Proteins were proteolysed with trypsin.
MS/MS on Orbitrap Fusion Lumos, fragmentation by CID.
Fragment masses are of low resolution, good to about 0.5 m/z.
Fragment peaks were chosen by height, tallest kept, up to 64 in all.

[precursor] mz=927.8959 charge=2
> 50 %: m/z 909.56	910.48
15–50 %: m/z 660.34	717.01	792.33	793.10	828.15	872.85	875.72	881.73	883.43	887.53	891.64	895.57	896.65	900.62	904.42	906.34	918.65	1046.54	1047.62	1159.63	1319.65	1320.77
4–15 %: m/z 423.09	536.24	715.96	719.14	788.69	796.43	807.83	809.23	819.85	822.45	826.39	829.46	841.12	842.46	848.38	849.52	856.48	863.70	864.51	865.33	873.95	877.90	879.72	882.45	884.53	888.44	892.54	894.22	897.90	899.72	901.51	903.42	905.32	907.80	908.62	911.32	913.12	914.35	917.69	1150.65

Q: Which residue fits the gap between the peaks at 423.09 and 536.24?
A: The residue matching the gap of 113.15 is leucine or isoleucine (L/I), residue mass 113.08.

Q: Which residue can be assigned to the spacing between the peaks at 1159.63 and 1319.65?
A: Spacing 160.02 -> cysteine (C) with carbamidomethylation, residue mass 160.03.

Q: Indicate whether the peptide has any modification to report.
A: Reportable modification: yes; trioxidation on C4, carbamidomethylation on C6 and carbamidomethylation on C9.

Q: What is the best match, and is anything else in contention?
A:
  SLAC[Trioxidation]LC[Carbamidomethyl]LYC[Carbamidomethyl]HEYFK, probability 0.90

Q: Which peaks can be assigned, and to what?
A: 717.01 is y10++; 883.43 is y6; 1319.65 is y9; 918.65 is precursor-H2O++; 1046.54 is y7; 1320.77 is y9 isotope; 1159.63 is y8; 660.34 is y9++; 828.15 is y12++; 1047.62 is y7 isotope; 884.53 is y6 isotope; 423.09 is b4; 536.24 is b5

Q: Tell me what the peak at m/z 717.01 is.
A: m/z 717.01 is due to y10++, that is, the last 10 residues (LCLYCHEYFK), charge 2+.